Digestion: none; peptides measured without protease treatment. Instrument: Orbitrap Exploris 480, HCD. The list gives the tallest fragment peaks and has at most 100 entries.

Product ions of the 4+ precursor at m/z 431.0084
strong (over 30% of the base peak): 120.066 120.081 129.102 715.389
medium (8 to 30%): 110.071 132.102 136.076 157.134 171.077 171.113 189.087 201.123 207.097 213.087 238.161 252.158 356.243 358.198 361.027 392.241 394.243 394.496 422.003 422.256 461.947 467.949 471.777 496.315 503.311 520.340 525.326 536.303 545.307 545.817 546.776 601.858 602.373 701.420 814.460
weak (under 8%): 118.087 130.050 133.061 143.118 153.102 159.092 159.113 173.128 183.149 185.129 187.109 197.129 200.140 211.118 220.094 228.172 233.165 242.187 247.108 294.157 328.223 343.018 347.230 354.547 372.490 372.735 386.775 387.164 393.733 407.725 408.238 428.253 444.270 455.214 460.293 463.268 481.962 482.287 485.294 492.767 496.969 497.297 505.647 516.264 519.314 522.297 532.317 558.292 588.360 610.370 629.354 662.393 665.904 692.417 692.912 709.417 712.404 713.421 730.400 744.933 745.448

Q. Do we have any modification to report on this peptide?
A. No modification to report.

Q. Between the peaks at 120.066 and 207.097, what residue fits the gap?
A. The residue matching the gap of 87.031 is serine (S), residue mass 87.032.

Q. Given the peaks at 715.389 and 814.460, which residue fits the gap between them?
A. Peak-to-peak difference 99.071; matches valine (V), residue mass 99.068.

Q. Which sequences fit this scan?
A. ARKFPDVKFIKAIST
How sure: firm, 99%
Could also be: none in contention

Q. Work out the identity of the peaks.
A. 120.066 [y(1)], 120.081 [imm F], 189.087 [y(2)-H2O], 207.097 [y(2)], 211.118 [b(2)-NH3], 252.158 [b(4)++], 356.243 [b(3)], 358.198 [b(6)++], 407.725 [b(7)++], 444.270 [b(11)+++], 460.293 [int(FIKA)], 463.268 [b(8)-NH3++], 467.949 [b(12)+++], 471.777 [b(8)++], 485.294 [b(4)-H2O], 503.311 [b(4)], 505.647 [b(13)+++], 519.314 [y(5)], 536.303 [b(9)-H2O++], 545.307 [b(9)++], 601.858 [b(10)++], 665.904 [b(11)++], 692.417 [b(12)-H2O++], 692.912 [b(12)-NH3++], 701.420 [b(12)++], 715.389 [b(6)], 814.460 [b(7)]

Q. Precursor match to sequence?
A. Computed m/z 431.0082, giving +0.5 ppm error.

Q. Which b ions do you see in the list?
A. b3, b4, b6, b7, b8, b9, b10, b11, b12 and b13.